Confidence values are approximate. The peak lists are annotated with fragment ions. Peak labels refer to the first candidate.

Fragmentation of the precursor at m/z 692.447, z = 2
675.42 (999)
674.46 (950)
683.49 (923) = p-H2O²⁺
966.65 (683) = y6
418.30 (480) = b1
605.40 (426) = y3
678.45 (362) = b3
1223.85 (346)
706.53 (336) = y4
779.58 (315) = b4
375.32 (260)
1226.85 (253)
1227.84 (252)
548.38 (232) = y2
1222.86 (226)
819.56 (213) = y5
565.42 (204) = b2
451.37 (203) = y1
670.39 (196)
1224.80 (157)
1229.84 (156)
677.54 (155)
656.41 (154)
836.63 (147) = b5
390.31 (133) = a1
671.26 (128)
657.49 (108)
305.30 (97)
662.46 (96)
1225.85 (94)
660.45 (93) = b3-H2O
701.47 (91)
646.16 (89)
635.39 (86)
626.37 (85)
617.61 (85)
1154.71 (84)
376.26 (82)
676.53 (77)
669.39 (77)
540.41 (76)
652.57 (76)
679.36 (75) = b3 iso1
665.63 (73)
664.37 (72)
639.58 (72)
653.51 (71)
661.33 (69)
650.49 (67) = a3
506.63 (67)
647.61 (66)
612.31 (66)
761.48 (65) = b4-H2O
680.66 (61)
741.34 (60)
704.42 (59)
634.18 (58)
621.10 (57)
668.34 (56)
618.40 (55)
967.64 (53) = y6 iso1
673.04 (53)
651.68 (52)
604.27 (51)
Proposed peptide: (tmtpro)-IFLTGPK(tmtpro)
Confidence: very high
Could also be: none
PTMs: a TMTpro tag on the N-terminus and a TMTpro tag on K7
Theoretical neutral mass: 1382.8783 Da
Matched intensity: 43%
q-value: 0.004
Precursor neutral mass: 1382.879 Da

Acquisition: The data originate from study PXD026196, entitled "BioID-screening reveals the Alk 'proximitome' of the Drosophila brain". The sample is from Drosophila melanogaster. Conditions of this sample: material: larval brain; extract: streptavidin pull-down of biotinylated proteins. Proteins were cut into peptides with trypsin. Acquisition details: instrument Orbitrap Fusion Lumos, fragmentation CID. Low-resolution MS/MS; allow 0.5 m/z on fragment masses.